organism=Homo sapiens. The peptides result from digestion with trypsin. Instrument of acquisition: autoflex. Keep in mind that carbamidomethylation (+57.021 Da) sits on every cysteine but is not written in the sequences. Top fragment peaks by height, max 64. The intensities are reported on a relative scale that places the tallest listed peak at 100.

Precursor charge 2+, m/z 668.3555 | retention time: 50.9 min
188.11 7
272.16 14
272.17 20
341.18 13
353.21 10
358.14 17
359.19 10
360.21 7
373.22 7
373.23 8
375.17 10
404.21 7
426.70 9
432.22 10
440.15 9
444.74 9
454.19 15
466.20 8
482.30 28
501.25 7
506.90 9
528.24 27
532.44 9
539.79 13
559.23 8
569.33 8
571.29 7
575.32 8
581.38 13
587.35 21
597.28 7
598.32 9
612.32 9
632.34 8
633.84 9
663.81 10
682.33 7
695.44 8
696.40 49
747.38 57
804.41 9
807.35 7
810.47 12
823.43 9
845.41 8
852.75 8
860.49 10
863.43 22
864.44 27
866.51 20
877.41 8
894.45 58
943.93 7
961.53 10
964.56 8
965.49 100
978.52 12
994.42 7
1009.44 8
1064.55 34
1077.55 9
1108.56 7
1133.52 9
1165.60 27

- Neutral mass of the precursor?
  Neutral mass = 2 × (m/z − 1.00728) = 1334.696 Da.

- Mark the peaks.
  965.49 is y8; 894.45 is y7; 747.38 is y6; 1064.55 is y9; 1165.60 is y10; 587.35 is y5; 272.16 is b3; 353.21 is b4-H2O; 375.17 is int CTL; 569.33 is y5-H2O; 877.41 is y7-NH3; 373.22 is y3

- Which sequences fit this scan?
  AVTVAFCTLPTR
How sure: 0.98
Probably co-isolated: IGGNEGIDVPIPR (2+), giving 272.17 is y2; 528.24 is b6; 581.38 is y5; 696.40 is y6; 866.51 is y8